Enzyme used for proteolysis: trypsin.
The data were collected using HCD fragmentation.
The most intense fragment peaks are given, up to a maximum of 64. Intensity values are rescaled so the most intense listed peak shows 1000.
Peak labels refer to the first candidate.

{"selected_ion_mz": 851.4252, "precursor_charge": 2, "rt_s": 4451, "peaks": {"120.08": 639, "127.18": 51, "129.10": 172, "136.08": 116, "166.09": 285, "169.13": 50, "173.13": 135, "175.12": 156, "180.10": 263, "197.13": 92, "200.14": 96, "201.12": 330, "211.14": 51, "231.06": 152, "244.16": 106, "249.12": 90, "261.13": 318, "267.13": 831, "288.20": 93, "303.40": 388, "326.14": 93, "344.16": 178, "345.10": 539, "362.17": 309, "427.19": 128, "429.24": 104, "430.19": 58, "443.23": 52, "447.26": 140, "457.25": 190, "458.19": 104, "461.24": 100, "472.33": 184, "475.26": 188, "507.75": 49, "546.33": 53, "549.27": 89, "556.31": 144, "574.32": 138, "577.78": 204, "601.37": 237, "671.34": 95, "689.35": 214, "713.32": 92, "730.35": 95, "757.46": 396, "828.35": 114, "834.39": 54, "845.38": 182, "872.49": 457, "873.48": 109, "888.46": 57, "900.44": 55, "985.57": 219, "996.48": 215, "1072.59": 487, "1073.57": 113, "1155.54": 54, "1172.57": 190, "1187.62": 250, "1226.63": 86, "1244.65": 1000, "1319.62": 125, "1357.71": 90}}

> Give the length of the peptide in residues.
Residue count: 16.

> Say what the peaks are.
175.12 y1 +R
288.20 y2 +I
472.33 y4 +AL
601.37 y5 +E
757.46 y7 +GV
872.49 y8 +D
985.57 y9 +L
1072.59 y10 +S
1187.62 y11 +D
1244.65 y12 +G
1357.71 y13 +L
231.06 b2 +DD
345.10 b3 +N
458.19 b4 +L
1226.63 y12-H2O
430.19 a4

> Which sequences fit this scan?
DDNLGDSLDGVEALIR, high, 99%

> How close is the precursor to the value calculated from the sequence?
Theoretical m/z 851.4181; mass error +8.3 ppm.

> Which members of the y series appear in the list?
y1, y2, y4, y5, y7, y8, y9, y10, y11, y12 and y13.

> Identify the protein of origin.
Spectrin alpha chain, non-erythrocytic 1 (Sptan1, A0A2B4S4N9), residues 553 to 568.

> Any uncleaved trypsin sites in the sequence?
None present.